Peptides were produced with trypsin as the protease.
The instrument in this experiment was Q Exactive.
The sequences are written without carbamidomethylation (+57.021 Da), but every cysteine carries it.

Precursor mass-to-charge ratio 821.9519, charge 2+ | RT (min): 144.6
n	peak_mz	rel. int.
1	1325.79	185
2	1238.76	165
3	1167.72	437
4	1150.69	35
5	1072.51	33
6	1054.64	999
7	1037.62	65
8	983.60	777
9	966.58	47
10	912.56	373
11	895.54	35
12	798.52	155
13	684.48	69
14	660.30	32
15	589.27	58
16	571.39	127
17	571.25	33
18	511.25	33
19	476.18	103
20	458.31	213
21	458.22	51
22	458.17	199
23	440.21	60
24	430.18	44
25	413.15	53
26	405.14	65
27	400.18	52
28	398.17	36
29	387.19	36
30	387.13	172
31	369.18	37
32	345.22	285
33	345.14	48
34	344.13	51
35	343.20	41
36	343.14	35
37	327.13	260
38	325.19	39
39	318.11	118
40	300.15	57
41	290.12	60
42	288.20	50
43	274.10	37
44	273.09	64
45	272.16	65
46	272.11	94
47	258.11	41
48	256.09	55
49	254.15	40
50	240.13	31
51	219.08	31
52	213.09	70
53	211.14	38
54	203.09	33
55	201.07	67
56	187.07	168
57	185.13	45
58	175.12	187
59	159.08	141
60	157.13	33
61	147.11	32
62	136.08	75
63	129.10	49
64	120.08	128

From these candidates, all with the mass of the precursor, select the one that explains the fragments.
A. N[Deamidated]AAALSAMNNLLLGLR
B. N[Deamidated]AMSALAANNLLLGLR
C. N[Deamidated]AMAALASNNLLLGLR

The answer is B, N[Deamidated]AMSALAANNLLLGLR. Counting the matched b and y ions gives 11 for A, 20 for B and 12 for C.

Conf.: 0.99
Peak annotations:
- 175.12: y1+
- 288.20: y2+
- 345.22: y3+
- 458.31: y4+
- 571.39: y5+
- 684.48: y6+
- 798.52: y7+
- 912.56: y8+
- 983.60: y9+
- 1054.64: y10+
- 1167.72: y11+
- 1238.76: y12+
- 1325.79: y13+
- 187.07: b2+
- 318.11: b3+
- 405.14: b4+
- 476.18: b5+
- 589.27: b6+
- 660.30: b7+
- 1072.51: b11+
- 895.54: y8-NH3+
- 966.58: y9-NH3+
- 1037.62: y10-NH3+
- 1150.69: y11-NH3+
- 387.13: b4-H2O+
- 458.17: b5-H2O+
- 571.25: b6-H2O+
- 159.08: a2+
- 290.12: a3+
- 157.13: internal AL-CO
- 185.13: internal AL
- 201.07: internal MS-H2O
- 203.09: internal AM
- 219.08: internal MS
- 254.15: internal SAL-H2O
- 272.16: internal SAL
- 343.20: internal SALA